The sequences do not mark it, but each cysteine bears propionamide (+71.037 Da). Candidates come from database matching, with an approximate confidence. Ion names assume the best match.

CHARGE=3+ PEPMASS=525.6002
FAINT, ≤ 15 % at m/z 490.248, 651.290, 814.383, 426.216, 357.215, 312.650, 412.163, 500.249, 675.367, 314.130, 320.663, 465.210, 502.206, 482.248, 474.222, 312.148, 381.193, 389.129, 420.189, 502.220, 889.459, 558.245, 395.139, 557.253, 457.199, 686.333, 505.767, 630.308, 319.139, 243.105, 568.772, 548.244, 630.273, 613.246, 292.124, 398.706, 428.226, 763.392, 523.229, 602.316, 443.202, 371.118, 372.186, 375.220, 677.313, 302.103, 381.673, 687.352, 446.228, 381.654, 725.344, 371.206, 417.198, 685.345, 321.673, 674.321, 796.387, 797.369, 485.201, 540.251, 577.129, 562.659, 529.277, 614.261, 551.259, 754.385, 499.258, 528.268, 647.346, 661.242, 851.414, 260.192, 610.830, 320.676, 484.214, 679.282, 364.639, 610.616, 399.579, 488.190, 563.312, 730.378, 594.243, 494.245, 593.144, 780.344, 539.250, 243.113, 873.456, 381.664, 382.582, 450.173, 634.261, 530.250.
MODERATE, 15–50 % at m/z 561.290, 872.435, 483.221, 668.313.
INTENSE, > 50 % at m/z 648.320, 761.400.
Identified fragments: {"260.192": "y2", "375.220": "y3", "490.248": "y4", "561.290": "y5", "648.320": "y6", "761.400": "y7", "889.459": "y8", "372.186": "b3", "500.249": "b4", "686.333": "b5", "814.383": "b6", "357.215": "y3-H2O", "630.308": "y6-H2O", "872.435": "y8-NH3", "529.277": "y9-H2O^2", "483.221": "b4-NH3", "668.313": "b5-H2O", "796.387": "b6-H2O", "797.369": "b6-NH3", "389.129": "int. SADD", "428.226": "int. WQL", "443.202": "int. QWQ"}
Best hit: EKNQWQLSADDLK
Assignment confidence: 99%
Runners-up: none close
Modifications: none
Error: +3.3 ppm
Cleavages seen: 9 of 12
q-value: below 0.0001
Protein match: 2',3'-cyclic-nucleotide 3'-phosphodiesterase (CNP, P09543)
Species: Homo sapiens

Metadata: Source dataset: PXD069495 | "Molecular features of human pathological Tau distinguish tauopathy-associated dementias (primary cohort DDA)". Taxon: Homo sapiens. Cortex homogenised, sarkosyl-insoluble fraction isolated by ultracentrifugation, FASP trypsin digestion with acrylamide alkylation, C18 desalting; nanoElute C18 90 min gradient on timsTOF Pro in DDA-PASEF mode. Experimental condition: material: cerebral cortex; clinical group: chronic traumatic encephalopathy; extract: sarkosyl-insoluble fraction. Digested with trypsin. Tandem mass spectra were obtained on timsTOF Pro.